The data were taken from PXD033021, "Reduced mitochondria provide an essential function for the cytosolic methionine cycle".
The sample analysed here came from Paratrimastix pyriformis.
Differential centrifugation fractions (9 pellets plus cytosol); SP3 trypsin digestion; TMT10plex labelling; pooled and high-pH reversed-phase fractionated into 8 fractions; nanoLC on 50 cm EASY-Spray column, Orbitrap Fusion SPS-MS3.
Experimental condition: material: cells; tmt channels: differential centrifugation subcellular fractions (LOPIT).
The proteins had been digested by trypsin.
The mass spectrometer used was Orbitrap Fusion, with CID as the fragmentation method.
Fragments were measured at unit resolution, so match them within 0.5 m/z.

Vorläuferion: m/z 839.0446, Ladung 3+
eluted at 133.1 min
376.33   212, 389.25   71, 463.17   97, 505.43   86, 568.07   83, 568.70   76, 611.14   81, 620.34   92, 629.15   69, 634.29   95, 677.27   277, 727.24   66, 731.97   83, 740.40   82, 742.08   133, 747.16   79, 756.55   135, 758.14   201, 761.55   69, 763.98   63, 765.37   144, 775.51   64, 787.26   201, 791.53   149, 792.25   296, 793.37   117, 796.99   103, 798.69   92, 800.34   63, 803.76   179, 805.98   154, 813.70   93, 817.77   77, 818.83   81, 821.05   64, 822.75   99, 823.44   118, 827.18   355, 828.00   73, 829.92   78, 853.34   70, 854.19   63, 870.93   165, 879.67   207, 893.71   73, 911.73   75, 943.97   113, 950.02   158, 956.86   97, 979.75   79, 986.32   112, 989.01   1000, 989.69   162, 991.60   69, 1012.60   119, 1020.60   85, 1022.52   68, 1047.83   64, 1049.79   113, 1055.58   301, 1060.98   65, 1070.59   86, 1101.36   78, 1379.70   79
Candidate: SVENQAELDDFMC[+57.0215]ALDGDEK[+229.1629]
Est. probability: 99%
Formula: C101[13C]4H164N25[15N]O41S2 | Precursor error: +1.1 ppm | Matched intensity: 34% | Bond coverage: 13 of 19 | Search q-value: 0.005 | Protein: phosphopyruvate hydratase (PAPYR_1396, A0SNX4) | Position in protein: 82-101 | Measured neutral mass: 2514.112 Da
Matched peaks: 376.33 is y1+; 505.43 is y2+; 568.70 is y8++; 611.14 is b6-H2O+; 620.34 is y3+; 629.15 is b6+; 634.29 is y9++; 677.27 is y4+; 758.14 is b7+; 765.37 is y11++; 792.25 is y5+; 793.37 is y5+ iso1; 796.99 is b14-H2O++; 805.98 is b14++; 822.75 is y12++; 879.67 is y13++; 943.97 is y14++; 986.32 is b9+; 1070.59 is b19++; 1101.36 is b10+; 1379.70 is b12+